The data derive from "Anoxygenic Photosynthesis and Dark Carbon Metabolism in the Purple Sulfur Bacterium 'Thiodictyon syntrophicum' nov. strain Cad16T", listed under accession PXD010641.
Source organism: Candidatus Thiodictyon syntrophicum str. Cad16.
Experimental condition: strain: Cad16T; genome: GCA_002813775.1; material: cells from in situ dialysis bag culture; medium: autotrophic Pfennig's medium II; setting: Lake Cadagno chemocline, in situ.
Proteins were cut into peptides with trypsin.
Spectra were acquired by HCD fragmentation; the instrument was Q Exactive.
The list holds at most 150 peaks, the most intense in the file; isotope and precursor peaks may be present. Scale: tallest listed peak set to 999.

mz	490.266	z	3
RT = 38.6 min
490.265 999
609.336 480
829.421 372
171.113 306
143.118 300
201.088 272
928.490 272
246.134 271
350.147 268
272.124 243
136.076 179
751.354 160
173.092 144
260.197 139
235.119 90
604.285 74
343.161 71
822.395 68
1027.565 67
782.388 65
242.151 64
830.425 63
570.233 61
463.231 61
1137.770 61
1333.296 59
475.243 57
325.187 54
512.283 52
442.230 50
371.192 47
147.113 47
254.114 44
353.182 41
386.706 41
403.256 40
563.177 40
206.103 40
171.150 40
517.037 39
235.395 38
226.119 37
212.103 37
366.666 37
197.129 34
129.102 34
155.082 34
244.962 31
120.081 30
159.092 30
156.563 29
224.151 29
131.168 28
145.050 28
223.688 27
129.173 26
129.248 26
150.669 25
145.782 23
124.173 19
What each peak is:
- 147.113: y1
- 260.197: y2
- 512.283: y4
- 609.336: y5
- 386.706: y6²⁺
- 829.421: y7
- 928.490: y8
- 1027.565: y9
- 171.113: b2
- 371.192: b4
- 442.230: b5
- 129.102: y1-H2O
- 353.182: b4-H2O
- 143.118: a2
- 490.265: p³⁺
- 173.092: int(AE-CO)
- 201.088: int(AE)
- 235.119: int(PH)
- 242.151: int(AAV)
- 254.114: int(AEA-H2O)
- 272.124: int(AEA)
- 343.161: int(AEAA)
- 350.147: int(PHD)
- 463.231: int(PHDI)
- 136.076: Imm-Y
- 830.425: y7 13C
Plausible peptides:
- VAEAAVVGYPHDIK [very high]
Molecular formula: C67H105N17O20 | Calculated mass: 1467.7722 Da | Cleavages seen: 10 of 13 | From protein: Acetyl-coenzyme A synthetase (acsA, A0A2K8UFN0) | Protein positions: 542-555 | Termini: one end was not made by the enzyme | Residues the ladder does not order: V1-A2, E3-A4, H11-D12